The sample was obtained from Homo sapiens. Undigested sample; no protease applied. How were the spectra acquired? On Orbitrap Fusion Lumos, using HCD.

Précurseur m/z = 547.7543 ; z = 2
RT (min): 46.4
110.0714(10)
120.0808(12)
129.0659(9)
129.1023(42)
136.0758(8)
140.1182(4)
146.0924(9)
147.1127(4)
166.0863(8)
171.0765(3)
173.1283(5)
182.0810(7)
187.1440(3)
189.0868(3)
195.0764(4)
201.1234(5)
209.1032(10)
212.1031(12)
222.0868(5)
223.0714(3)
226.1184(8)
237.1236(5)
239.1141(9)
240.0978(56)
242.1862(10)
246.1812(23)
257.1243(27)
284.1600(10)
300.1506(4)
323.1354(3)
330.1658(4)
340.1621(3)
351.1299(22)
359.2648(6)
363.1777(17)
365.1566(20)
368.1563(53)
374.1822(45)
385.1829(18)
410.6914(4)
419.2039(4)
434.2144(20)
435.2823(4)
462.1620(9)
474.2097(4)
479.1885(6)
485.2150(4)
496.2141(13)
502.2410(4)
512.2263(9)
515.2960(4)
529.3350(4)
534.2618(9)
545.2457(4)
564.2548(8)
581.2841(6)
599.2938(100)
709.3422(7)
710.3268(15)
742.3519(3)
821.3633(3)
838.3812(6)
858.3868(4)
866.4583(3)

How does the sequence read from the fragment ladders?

Neutral precursor mass: 1093.494 Da, from m/z 547.7543 at charge 2+.

We read the y series from the C-terminus, starting from water plus a proton (19.018):
y1 166.0863: +147.0685 = F
y2 237.1236: +71.0373 = A
y3 374.1822: +137.0586 = H
y4 502.2410: +128.0588 = Q
y5 599.2938: +97.0528 = P
From the last y ion up to MH+: 495.21 = an unresolved gap

b ions, from the N-terminus, starting at a proton (1.007):
b? 240.0978: +239.0905 = an unresolved gap
b? 368.1563: +128.0585 = Q
b? 496.2141: +128.0578 = Q
b? 858.3868: +362.1727 = an unresolved gap
Last b ion to whole peptide (MH+, less water): 218.10 = a gap consistent with A + F

Partial sequence: <239.0905>QQPQHAF.

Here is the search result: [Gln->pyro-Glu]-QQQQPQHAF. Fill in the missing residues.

239.0905 = [Gln->pyro-Glu]-QQ (calculated 239.091)
Whole peptide: calculated 1093.494 Da, measured 1093.494.

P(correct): 99%
Assignments: y5 = 599.2938, b2 = 240.0978, b3 = 368.1563, y3 = 374.1822, int(QQ) = 257.1243, b3-NH3 = 351.1299, int(PQHA) = 434.2144, int(QQQ) = 385.1829, int(PQH) = 363.1777, y6-NH3 = 710.3268, b4 = 496.2141, a2 = 212.1031, F immonium = 120.0808, H immonium = 110.0714, int(HA) = 209.1032, int(QP) = 226.1184, y1 = 166.0863, y7-NH3 = 838.3812, b4-NH3 = 479.1885, b2-H2O = 222.0868, y2 = 237.1236, y4-NH3 = 485.2150, y4 = 502.2410, b7 = 858.3868, y5++ = 300.1506, b2-NH3 = 223.0714, a3 = 340.1621